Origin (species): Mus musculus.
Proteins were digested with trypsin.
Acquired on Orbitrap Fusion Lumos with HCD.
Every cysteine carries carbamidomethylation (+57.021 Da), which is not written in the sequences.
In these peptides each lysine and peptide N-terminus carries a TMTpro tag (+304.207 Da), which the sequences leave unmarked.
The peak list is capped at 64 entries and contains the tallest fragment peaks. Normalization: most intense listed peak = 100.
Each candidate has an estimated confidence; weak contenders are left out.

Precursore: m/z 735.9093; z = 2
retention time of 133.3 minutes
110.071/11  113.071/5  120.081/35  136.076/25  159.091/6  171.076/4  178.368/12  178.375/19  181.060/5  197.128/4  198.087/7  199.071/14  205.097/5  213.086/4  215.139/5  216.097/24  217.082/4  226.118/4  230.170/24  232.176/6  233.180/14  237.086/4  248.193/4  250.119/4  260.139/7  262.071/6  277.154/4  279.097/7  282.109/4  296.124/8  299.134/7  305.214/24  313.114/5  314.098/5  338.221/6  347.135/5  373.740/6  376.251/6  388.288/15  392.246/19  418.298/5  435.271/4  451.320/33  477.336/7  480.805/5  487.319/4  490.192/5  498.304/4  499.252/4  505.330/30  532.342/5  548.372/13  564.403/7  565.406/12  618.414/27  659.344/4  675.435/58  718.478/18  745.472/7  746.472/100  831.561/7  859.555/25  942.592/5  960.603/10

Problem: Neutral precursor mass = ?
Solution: 1469.804 Da, which is the difference m/z − 1.00728 multiplied by 2.

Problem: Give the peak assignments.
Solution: 136.08 = Y immonium, 197.13 = int. IT-H2O, 198.09 = int. TN-H2O, 215.14 = int. IT, 216.10 = int. TN, 279.10 = y2-NH3, 296.12 = y2, 305.21 = cleaved tag, 392.25 = b1, 477.34 = a2, 487.32 = b2-H2O, 505.33 = b2, 618.41 = b3, 675.44 = b4, 718.48 = a5, 746.47 = b5, 831.56 = a6, 859.56 = b6, 942.59 = b7-H2O, 960.60 = b7

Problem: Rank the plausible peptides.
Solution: SIIGAITNTNY
Reliability: 99%
Could also be: n/a

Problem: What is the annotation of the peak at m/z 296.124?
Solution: That's y2 at m/z 296.124, in other words the last 2 residues (NY), charge 1+.